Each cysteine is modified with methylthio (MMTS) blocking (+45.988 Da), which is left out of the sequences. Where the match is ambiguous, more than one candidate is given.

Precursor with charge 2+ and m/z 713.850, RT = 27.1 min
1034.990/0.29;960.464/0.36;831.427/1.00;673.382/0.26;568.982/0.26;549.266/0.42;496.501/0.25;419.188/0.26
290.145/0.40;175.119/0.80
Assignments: 175.12: y1 | 290.15: y2 | 419.19: y3 | 549.27: y9 2+ | 831.43: y7 | 960.46: y8
Peptide: ITDHEGNKIEDR (99%)
Modifications: none; Elemental formula: C58H95N19O23; Intensity explained: 75%; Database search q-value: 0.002; Organism: Saccharomyces cerevisiae; Precursor neutral mass: 1425.685 Da; Residues the ladder does not order: I1-D3, G6-I9

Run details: Species: Saccharomyces cerevisiae. The sample: material: whole cell lysate, affinity pulldown eluate; medium: YPD; time: mid-exponential phase. Proteins were cut into peptides with trypsin. Source instrument: Q Exactive.